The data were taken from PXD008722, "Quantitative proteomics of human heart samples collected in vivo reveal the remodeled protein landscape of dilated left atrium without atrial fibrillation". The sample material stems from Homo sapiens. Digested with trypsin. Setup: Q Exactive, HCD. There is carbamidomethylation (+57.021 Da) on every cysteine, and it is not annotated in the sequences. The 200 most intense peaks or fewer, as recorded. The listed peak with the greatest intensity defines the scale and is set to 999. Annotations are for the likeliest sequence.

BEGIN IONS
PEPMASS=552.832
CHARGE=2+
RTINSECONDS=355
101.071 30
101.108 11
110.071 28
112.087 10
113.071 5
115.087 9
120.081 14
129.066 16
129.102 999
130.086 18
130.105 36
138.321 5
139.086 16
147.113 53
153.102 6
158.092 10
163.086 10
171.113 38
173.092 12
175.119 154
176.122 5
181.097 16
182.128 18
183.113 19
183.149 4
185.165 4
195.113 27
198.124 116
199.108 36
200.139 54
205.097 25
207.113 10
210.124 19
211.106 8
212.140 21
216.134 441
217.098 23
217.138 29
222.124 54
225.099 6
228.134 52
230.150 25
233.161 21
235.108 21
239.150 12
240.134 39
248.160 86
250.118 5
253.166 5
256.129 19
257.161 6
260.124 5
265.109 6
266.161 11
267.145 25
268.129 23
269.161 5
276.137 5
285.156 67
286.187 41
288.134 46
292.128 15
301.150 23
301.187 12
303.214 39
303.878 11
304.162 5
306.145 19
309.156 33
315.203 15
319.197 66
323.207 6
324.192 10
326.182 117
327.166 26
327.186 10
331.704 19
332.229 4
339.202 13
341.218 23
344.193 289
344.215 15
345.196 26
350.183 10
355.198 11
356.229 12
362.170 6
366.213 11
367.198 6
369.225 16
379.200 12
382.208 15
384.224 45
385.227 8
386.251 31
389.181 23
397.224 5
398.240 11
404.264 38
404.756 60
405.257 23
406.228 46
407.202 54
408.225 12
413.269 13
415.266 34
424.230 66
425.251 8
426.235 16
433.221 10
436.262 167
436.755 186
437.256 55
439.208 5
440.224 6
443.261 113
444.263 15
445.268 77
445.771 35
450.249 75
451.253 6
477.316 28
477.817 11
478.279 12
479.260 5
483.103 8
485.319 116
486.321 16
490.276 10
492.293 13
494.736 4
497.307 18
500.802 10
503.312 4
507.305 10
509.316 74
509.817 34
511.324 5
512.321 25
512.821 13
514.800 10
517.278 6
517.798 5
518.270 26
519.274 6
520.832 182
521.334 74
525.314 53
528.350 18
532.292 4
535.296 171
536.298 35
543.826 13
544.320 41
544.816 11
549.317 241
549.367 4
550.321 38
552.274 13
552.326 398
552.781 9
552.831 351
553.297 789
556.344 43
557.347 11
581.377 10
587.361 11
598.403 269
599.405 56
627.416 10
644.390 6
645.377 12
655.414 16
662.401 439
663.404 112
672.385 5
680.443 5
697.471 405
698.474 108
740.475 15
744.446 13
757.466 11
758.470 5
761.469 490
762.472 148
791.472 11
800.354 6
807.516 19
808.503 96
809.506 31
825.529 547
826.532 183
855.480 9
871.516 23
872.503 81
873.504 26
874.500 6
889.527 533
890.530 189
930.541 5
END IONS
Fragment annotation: imm Q 101.071, imm K 101.108, imm R-NH3 112.087, y1-NH3 158.092, y1 175.119, y1 13C 176.122, b2-H2O 198.124, b2-NH3 199.108, int(QV-CO) 200.139, b2 216.134, b2 13C 217.138, int(QV) 228.134, int(KQ) 257.161, int(M[+15.9949]K) 276.137, y2-NH3 286.187, y2 303.214, b3-H2O 326.182, b3-NH3 327.166, b3-H2O 13C 327.186, y5++ 331.704, int(QVI) 341.218, b3 344.193, b3 13C 345.196, int(KQV) 356.229, y3-CH4SO 386.251, y7-CH4SO++ 413.269, a4 415.266, b4-H2O 425.251, b4-NH3 426.235, y3-NH3 433.221, y7-NH3++ 436.755, y7-NH3++ 13C 437.256, b4 443.261, b4 13C 444.263, y7++ 445.268, y7++ 13C 445.771, y3 450.249, y3 13C 451.253, y8-CH4SO++ 477.316, y8-CH4SO++ 13C 477.817, y4-CH4SO 485.319, y4-CH4SO 13C 486.321, y8-NH3++ 500.802, y8++ 509.316, y8++ 13C 509.817, precursor-CH4SO++ 520.832, precursor-CH4SO++ 13C 521.334, a5 528.350, y4-NH3 532.292, precursor-H2O++ 543.826, precursor-NH3++ 544.320, precursor-NH3++ 13C 544.816, y4 549.317, y4 13C 550.321, precursor++ 552.831, b5 556.344, b5 13C 557.347, y5-CH4SO 598.403, y5-CH4SO 13C 599.405, a6 627.416, y5-NH3 645.377, b6 655.414, y5 662.401, y5 13C 663.404, y6-CH4SO 697.471, y6-CH4SO 13C 698.474, y6-NH3 744.446, y6 761.469, y6 13C 762.472, y7-CH4SO 825.529, y7-CH4SO 13C 826.532, y7-NH3 872.503, y7-NH3 13C 873.504, y7-NH3 13C2 874.500, y7 889.527, y7 13C 890.530, b8 930.541
Candidates:
1. SKQVIVM[+15.9949]KR | 99%
Modifications: oxidation on M7
Theoretical neutral mass: 1103.6485 Da
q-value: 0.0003